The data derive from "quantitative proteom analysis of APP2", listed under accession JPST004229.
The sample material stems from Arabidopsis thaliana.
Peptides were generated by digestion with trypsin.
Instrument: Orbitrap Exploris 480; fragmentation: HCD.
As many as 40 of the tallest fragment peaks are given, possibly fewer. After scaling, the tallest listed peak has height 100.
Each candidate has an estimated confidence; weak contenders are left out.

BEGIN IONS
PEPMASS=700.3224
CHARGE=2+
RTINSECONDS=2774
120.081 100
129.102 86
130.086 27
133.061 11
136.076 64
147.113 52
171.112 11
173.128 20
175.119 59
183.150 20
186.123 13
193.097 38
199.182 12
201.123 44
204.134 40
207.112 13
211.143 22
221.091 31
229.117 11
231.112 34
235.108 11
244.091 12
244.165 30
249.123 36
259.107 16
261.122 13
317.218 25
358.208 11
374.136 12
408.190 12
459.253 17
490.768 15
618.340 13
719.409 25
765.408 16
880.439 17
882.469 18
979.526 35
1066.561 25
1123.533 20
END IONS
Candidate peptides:
#1 EFDQDFDSVLGK	firm
Modified residues: none; Elemental formula: C62H90N14O23; Calculated monoisotopic mass: 1398.6303 Da; Precursor error: -0.1 ppm; Explained intensity: 43%; Bond coverage: 7 of 11; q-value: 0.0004
Peak labels:
m/z 120.081: Imm-F
m/z 129.102: y1-H2O
m/z 130.086: y1-NH3
m/z 147.113: y1
m/z 186.123: y2-H2O
m/z 204.134: y2
m/z 249.123: a2
m/z 259.107: b2-H2O
m/z 317.218: y3
m/z 374.136: b3-H2O
m/z 618.340: y6
m/z 765.408: y7
m/z 880.439: y8
m/z 1123.533: y10
Probable second peptide in the scan: GYISPYFITNPK (2+, m/z 700.37): b2 221.091, y2 244.165, y3 358.208, y4 459.253, y6 719.409, y7 882.469, y8 979.526, y9 1066.561